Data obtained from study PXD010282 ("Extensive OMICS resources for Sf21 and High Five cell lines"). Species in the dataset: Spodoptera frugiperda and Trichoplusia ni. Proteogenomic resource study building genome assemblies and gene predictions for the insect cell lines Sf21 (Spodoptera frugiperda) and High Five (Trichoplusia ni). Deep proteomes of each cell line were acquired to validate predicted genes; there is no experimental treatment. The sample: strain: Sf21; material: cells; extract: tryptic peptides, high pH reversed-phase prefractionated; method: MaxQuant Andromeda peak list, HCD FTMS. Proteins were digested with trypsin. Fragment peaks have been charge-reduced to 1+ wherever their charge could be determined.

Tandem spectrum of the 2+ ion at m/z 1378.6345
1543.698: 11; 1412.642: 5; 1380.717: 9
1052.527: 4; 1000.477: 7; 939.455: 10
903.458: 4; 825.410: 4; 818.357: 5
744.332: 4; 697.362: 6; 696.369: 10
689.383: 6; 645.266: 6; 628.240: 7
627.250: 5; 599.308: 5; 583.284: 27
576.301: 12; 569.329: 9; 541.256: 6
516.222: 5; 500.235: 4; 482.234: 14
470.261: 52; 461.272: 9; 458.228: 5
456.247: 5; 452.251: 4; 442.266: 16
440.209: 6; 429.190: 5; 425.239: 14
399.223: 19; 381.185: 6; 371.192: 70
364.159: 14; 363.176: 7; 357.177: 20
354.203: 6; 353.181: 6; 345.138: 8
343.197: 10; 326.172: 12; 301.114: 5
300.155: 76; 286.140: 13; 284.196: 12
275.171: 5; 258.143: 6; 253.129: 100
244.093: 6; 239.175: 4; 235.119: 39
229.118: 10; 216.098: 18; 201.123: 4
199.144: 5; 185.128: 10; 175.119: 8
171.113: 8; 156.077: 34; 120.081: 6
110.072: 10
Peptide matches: {"ADLAVVEGNMNVMNDMLNELTTQPH": "very high, 99%"}
Monoisotopic mass: 2755.2615 Da
Precursor error: -2.6 ppm
Matched intensity: 79%
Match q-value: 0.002
Protein: Target of Myb protein 1 isoform X1 (LOC118272648, A0A9R0DM44)
Residues: 216-240
Organism: Spodoptera frugiperda
Order not shown by the fragments: A1-L3, E7-M10, N11-V12, N14-M16
Fragment annotation:
- imm H, 110.072
- y1, 156.077
- AV internal, 171.113
- LA internal, 185.128
- VV internal, 199.144
- DL-CO internal, 201.123
- NE-CO internal, 216.098
- DL internal, 229.118
- y2-H2O, 235.119
- NE internal, 244.093
- y2, 253.129
- LAV internal, 284.196
- VEG internal, 286.140
- b3, 300.155
- EGN internal, 301.114
- a4, 343.197
- b4-H2O, 353.181
- LNE internal, 357.177
- y3-H2O, 363.176
- y3-NH3, 364.159
- b4, 371.192
- y3, 381.185
- DLAV internal, 399.223
- a5, 442.266
- b5-H2O, 452.251
- NELT internal, 458.228
- b5, 470.261
- y4, 482.234
- b6, 569.329
- y5, 583.284
- y6, 696.369
- y7, 825.410
- y8, 939.455
- b10, 1000.477
- y9, 1052.527
- y12, 1412.642
- y13, 1543.698